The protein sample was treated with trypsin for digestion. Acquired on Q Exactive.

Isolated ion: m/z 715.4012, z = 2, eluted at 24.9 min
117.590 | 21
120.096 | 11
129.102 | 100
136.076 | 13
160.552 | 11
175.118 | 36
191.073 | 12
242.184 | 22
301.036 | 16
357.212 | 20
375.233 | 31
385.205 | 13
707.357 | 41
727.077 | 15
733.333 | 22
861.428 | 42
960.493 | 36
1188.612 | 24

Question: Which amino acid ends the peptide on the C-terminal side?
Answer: R, arginine.

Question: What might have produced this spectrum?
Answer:
  LKDIVKDQDLSR (secure)

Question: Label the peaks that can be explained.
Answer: 175.118 [y(1)], 375.233 [y(3)], 733.333 [y(6)], 861.428 [y(7)], 960.493 [y(8)], 1188.612 [y(10)], 242.184 [b(2)], 357.212 [b(3)]

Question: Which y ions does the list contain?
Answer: y1, y3, y6, y7, y8 and y10.

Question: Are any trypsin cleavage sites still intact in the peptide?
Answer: 2 missed, following K2 and K6.